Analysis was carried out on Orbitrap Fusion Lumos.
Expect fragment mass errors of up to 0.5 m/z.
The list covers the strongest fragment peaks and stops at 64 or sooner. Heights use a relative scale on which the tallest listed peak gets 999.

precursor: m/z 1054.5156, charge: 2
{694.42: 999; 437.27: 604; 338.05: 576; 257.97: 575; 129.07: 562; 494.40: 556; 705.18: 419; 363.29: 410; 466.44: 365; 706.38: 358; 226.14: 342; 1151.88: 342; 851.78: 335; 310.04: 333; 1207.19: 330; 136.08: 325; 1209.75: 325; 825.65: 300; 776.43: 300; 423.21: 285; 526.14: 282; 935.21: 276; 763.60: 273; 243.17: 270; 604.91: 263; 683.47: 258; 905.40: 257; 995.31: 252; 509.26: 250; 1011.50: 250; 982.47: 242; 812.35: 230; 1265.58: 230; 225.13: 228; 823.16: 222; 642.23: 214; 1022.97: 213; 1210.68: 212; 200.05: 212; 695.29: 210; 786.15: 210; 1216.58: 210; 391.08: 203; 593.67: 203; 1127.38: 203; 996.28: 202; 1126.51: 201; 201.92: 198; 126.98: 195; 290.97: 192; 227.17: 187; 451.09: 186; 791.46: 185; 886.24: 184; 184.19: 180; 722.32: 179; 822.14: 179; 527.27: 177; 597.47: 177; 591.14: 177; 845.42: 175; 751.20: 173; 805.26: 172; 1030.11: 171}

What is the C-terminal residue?
That is lysine (K).

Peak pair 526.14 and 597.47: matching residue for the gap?
The step is 71.33; alanine (A) has residue mass 71.04 and matches it.

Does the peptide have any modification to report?
Yes, report cyclisation to pyroglutamate on the N-terminus and oxidation on M9.

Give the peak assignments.
y3 +SEK (363.29) | y4 +Y (526.14) | y5 +A (597.47) | y6 +P (694.42) | y7 +E (823.16) | y9 +ST (1011.50) | y10 +D (1126.51) | y16++ (886.24) | b2 +(pyro)-QL (225.13) | b3 +I (338.05) | b4 +V (437.27) | b5 +G (494.40) | b9 (982.47) | y1-H2O (129.07) | y4-NH3 (509.26) | a3 (310.04) | imm(Y) (136.08) | y6 isotope (695.29)

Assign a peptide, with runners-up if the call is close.
(pyro)-QLIVGVNKM(ox)DSTEPAYSEK
Match confidence: firm, 99%

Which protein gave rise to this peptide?
Elongation factor 1-alpha 2 (Eef1a2, P62631), residues 147 to 165.

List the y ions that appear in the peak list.
y3, y4, y5, y6, y7, y9, y10 and y16.

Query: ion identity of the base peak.
The peak at m/z 694.42 is assigned to y6, which represents the last 6 residues (PAYSEK), charge 1+.

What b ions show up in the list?
b2, b3, b4, b5 and b9.